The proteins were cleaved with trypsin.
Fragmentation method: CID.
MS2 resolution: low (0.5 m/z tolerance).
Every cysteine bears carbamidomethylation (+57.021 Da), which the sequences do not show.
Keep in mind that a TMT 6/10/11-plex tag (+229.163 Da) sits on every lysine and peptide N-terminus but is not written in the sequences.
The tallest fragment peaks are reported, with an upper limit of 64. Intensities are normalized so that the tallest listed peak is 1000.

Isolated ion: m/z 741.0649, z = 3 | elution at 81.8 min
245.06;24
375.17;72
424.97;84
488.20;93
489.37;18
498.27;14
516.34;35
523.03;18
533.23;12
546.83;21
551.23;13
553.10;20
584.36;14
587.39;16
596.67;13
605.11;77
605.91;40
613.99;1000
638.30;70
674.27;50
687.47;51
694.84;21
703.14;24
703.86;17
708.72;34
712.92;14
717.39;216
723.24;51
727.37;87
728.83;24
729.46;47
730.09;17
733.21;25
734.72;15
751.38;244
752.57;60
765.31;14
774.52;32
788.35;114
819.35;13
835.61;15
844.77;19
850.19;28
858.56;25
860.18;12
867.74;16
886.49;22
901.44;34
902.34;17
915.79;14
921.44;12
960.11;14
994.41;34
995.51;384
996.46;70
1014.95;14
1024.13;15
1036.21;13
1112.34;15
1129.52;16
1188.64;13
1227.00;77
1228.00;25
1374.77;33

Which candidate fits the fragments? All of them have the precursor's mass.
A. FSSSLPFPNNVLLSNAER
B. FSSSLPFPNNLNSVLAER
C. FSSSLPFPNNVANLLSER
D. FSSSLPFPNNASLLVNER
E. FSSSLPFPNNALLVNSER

The answer is FSSSLPFPNNLNSVLAER, option B. How many b and y ions does each candidate match? 13 for A, 16 for B, 10 for C, 10 for D and 11 for E.

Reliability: confident
Interpreted peaks:
* 613.99 = y11(2+)
* 995.51 = b7
* 751.38 = b5
* 717.39 = b11(2+)
* 788.35 = y7
* 488.20 = y4
* 727.37 = y13-NH3(2+) or y13-H2O(2+)
* 424.97 = b6(2+)
* 375.17 = y3
* 996.46 = b7 13C
* 638.30 = b4
* 752.57 = b5 13C
* 687.47 = y12(2+)
* 674.27 = y6
* 901.44 = y8
* 774.52 = b12(2+)
* 858.56 = b14-H2O(2+)
* 489.37 = y4 13C
* 902.34 = y8 13C
* 1129.52 = y10